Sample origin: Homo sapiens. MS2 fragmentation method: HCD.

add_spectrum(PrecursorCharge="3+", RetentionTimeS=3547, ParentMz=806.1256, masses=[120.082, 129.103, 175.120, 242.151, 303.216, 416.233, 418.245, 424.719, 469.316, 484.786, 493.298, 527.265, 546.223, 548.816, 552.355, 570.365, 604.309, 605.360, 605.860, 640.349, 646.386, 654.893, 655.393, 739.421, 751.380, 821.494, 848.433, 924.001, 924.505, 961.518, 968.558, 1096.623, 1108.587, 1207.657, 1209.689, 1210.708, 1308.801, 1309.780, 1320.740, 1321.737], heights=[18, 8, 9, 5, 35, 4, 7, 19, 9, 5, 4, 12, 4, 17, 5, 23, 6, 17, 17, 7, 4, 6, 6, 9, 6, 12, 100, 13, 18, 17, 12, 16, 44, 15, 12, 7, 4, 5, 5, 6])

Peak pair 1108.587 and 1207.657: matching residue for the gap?
The gap amounts to 99.070; the matching residue is valine (V) at residue mass 99.068.

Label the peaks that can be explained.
[(175.12, "y1+"), (303.22, "y2+"), (418.25, "y3+"), (604.31, "y5+"), (751.38, "y6+"), (848.43, "y7+"), (424.72, "y7++"), (961.52, "y8+"), (1108.59, "y9+"), (1207.66, "y10+"), (1320.74, "y11+"), (924.00, "y16++"), (469.32, "b4+"), (570.37, "b5+"), (821.49, "b8+"), (968.56, "b9+"), (484.79, "b9++"), (1096.62, "b10+"), (548.82, "b10++"), (605.36, "b11++"), (654.89, "b12++"), (552.36, "b5-H2O+"), (242.15, "internal IQ"), (527.27, "internal PPGFQ"), (546.22, "internal PFADD"), (640.35, "internal PPGFQL"), (120.08, "immonium F"), (605.86, "b11++ 13C"), (655.39, "b12++ 13C"), (924.51, "y16++ 13C"), (1321.74, "y11+ 13C")]

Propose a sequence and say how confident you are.
KIQVTPPGFQLVFLPFADDKR (high)